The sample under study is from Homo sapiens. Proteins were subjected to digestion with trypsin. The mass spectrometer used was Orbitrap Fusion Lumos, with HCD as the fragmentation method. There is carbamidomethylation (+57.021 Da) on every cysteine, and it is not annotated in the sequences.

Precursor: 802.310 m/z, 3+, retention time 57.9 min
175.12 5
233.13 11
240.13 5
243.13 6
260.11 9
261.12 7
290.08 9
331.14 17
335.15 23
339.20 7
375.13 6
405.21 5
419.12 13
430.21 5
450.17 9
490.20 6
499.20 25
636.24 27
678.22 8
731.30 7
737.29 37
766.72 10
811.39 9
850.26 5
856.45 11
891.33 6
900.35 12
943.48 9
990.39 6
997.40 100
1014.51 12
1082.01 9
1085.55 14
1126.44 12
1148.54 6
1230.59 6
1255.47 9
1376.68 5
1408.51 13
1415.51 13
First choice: GLCVDGECVCEEPYTGEDCR
Certainty: 0.99
Chemical formula: C94H145N27O39S4; Calculated monoisotopic mass: 2403.9076 Da; Intensity explained: 75%; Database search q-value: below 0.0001; Organism: Homo sapiens; Neutral mass: 2403.908 Da; Stretches of unproven order: G1-C3, D5-E7, G16-E17
Labelled peaks: 175.12 is y1, 335.15 is y2, 450.17 is y3, 636.24 is y5, 737.29 is y6, 900.35 is y7, 997.40 is y8, 499.20 is y8^2+, 1126.44 is y9, 1255.47 is y10, 1415.51 is y11, 331.14 is b3, 430.21 is b4, 731.30 is b7, 891.33 is b8, 990.39 is b9, 1408.51 is b12, 490.20 is y8-18^2+, 233.13 is internal PY-28, 260.11 is internal CV, 261.12 is internal PY, 290.08 is internal EC, 375.13 is internal CVD, 419.12 is internal CEE